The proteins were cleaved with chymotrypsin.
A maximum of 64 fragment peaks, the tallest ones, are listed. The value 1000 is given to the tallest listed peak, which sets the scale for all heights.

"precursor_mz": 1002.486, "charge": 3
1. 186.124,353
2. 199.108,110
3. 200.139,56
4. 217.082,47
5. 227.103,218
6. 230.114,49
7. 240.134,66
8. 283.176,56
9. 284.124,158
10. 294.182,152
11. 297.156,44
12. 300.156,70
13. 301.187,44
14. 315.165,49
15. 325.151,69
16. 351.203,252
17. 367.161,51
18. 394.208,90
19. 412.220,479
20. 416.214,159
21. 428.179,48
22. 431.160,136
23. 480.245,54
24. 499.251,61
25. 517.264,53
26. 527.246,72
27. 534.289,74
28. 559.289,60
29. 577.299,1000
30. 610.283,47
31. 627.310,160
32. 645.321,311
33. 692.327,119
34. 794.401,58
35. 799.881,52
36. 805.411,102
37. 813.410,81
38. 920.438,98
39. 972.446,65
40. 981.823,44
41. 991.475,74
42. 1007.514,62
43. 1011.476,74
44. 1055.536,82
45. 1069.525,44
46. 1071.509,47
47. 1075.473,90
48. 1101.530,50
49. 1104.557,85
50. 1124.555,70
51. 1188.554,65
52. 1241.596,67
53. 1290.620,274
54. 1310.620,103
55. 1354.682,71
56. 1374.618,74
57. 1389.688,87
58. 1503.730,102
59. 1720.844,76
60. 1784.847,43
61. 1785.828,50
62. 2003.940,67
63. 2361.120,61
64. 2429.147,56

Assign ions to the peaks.
y2 = 294.182, y3 = 351.203, y4 = 480.245, y5 = 577.299, y6 = 692.327, y7 = 805.411, y8 = 920.438, y9 = 991.475, y10 = 1104.557, y12 = 1290.620, y13 = 1389.688, y14 = 1503.730, y22 = 2361.120, b2 = 200.139, b3 = 301.187, b4 = 416.214, b5 = 517.264, b6 = 645.321, b8 = 813.410, b10 = 1075.473, b11 = 1188.554, b13 = 1374.618, b23 = 2429.147, y5-H2O = 559.289, b3-H2O = 283.176, b5-H2O = 499.251, b6-H2O = 627.310, b10-CH4SO = 1011.476, b11-CH4SO = 1124.555, b13-CH4SO = 1310.620, b15-H2O++ = 799.881, int GK = 186.124, int PE-CO = 199.108, int TD = 217.082, int PE = 227.103, int TQ = 230.114, int PEG = 284.124, int QPA = 297.156, int LGE = 300.156, int GEK = 315.165, int PEGK = 412.220, int PAM[+15.9949]D = 431.160

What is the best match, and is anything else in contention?
* KATDTQPAM[+15.9949]DLGEKNVGELADLDPEGKF	almost certain

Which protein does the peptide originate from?
Probable arginine kinase ZC434.8 (ZC434.8, Q27535), residues 95 to 122.

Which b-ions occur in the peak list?
b2, b3, b4, b5, b6, b8, b10, b11, b13 and b23.

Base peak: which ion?
The peak at m/z 577.299 belongs to y5, i.e. the last 5 residues (PEGKF), charge 1+.